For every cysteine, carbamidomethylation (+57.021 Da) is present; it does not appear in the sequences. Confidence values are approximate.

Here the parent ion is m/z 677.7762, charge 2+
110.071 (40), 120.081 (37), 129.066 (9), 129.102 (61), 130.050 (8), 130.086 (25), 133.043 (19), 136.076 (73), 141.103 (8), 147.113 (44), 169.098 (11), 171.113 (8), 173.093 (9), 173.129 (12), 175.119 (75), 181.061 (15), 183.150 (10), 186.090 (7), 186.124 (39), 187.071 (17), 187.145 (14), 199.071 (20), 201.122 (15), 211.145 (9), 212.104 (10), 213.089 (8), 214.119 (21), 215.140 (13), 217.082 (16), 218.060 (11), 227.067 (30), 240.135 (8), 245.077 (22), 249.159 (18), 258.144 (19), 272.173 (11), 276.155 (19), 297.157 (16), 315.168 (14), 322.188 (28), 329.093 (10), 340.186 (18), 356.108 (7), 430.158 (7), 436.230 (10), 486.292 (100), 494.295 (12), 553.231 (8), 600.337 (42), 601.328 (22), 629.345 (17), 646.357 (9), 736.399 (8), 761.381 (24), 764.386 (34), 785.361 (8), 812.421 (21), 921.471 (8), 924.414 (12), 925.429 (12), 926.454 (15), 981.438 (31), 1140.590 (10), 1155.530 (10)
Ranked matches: {"EDEGCYDPLEK": "99%"}
Modified residues: only the fixed ones
Chemical formula: C56H83N13O24S
Calculated mass: 1353.5395 Da
Matched intensity: 41%
Bonds covered: 7 of 10
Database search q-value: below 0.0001
From protein: Carboxypeptidase Z (CPZ, Q66K79)
Residues: 153-163
Measured neutral mass: 1353.538 Da
Residues whose order the peaks leave open: E1-D2, Y6-D7, P8-L9
Marked peaks:
| m/z | ion |
|---|---|
| 147.113 | y1 |
| 276.155 | y2 |
| 486.292 | y4 |
| 764.386 | y6 |
| 924.414 | y7 |
| 981.438 | y8 |
| 245.077 | b2 |
| 129.102 | y1-H2O |
| 130.086 | y1-NH3 |
| 258.144 | y2-H2O |
| 227.067 | b2-H2O |
| 356.108 | b3-H2O |
| 217.082 | a2 |
| 340.186 | int(PLE) |
| 133.043 | C(cam) immonium |
| 136.076 | Y immonium |

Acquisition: Material from Homo sapiens was analysed. The sample: material: integrin adhesion complexes from keratinocytes; time: 72 h culture; extract: DTBP-crosslinked integrin adhesion complex isolation, in-gel trypsin digestion. The protease used was trypsin. Spectra from Q Exactive HF.